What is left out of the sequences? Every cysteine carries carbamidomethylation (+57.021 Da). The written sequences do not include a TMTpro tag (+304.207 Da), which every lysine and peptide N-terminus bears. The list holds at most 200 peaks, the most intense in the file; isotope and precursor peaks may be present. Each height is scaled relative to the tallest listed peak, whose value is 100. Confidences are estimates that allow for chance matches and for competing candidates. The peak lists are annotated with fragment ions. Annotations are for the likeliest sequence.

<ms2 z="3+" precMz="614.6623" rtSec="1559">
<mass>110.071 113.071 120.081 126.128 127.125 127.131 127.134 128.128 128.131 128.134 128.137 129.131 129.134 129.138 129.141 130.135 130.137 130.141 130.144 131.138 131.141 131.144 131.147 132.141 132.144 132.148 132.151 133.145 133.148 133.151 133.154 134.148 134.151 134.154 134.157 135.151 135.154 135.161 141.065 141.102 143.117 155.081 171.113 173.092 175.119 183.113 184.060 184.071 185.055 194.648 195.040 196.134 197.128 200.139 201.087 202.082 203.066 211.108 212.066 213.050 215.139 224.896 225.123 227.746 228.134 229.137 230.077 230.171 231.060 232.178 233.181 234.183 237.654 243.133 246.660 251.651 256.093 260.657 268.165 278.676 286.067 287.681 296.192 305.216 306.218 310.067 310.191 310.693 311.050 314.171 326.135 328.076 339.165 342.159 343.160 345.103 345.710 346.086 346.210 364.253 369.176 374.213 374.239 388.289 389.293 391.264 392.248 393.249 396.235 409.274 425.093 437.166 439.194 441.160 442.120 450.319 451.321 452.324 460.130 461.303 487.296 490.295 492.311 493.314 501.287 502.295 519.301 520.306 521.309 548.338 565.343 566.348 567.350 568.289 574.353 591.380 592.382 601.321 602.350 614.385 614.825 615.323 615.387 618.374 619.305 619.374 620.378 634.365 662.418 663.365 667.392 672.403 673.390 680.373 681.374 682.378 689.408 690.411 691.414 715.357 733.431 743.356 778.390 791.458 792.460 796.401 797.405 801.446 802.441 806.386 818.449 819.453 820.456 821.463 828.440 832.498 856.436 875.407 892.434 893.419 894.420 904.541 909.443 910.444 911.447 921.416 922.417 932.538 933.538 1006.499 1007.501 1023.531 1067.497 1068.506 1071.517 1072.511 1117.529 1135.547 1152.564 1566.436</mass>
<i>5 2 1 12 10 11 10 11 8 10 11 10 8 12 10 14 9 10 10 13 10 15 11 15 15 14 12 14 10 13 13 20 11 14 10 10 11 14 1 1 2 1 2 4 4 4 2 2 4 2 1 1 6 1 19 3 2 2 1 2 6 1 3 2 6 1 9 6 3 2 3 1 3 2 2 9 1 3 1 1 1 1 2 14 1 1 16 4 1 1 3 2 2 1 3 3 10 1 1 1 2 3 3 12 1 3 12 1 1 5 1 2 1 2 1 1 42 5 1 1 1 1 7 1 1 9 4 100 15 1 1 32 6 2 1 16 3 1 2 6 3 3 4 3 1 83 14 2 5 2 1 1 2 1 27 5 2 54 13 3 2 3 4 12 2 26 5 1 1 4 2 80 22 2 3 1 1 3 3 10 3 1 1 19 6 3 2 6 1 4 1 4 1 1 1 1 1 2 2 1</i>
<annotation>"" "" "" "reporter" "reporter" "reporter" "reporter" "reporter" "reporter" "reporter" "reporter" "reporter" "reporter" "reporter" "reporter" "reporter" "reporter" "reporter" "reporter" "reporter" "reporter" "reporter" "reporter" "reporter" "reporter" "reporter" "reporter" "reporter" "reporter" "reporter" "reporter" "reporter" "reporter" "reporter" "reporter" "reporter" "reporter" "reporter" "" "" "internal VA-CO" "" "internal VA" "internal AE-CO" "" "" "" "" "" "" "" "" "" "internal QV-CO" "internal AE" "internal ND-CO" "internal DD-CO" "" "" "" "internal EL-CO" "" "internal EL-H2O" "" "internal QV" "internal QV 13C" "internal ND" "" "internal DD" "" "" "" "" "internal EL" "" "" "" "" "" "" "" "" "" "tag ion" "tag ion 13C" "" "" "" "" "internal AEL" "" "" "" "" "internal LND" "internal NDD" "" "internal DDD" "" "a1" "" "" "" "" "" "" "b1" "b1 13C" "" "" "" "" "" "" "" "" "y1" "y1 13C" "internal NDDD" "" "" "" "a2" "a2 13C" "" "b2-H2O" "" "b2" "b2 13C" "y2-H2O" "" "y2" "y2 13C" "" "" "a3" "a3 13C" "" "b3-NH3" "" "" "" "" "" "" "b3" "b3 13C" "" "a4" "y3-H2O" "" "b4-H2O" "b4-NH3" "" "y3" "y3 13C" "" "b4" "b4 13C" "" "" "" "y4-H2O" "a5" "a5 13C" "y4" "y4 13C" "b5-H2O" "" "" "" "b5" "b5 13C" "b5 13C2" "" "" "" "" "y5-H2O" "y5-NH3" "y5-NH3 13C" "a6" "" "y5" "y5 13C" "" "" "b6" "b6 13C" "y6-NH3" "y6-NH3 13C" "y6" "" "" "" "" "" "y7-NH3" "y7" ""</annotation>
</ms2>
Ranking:
#1 SQVAELNDDDK (prob. 0.99)
Elemental formula: C65[13C]14H130N16[15N]4O29
Error: -0.7 ppm
Protein match: MKI67 FHA domain-interacting nucleolar phosphoprotein (NIFK, Q9BYG3)
Residues: 247-257
Residues the ladder does not order: none

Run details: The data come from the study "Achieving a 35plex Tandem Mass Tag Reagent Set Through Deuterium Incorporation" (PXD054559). Sample organism: Homo sapiens. Experimental condition: material: cells. Digestion protease: trypsin. The fragmentation method was HCD.